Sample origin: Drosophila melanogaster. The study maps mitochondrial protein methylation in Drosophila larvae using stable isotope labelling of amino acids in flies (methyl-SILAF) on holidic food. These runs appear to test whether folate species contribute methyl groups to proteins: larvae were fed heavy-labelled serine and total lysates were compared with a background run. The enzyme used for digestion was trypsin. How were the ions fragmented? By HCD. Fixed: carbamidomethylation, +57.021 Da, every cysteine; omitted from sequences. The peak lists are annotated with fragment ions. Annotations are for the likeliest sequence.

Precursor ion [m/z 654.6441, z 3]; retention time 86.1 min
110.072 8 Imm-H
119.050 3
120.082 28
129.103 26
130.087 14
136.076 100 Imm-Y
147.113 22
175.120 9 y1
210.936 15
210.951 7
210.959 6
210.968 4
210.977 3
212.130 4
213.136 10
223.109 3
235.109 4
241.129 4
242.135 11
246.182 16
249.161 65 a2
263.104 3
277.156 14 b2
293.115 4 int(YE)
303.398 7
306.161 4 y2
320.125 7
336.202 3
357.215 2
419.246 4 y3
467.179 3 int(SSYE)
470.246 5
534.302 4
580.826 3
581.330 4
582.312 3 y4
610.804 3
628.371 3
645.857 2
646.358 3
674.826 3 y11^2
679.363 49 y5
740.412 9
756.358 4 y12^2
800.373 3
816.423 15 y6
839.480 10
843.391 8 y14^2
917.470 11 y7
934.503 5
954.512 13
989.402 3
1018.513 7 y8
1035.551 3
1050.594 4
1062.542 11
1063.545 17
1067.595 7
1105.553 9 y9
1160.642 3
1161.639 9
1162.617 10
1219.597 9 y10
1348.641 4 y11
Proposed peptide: YLSSYENSTTHPYIMR [high]
Mods: none | Formula: C87H128N22O28S | Matched intensity: 50% | Bond coverage: 13 of 15 | Protein: Troponin C-akin-1 protein (Tina-1, Q9W0Y1) | Species: Drosophila melanogaster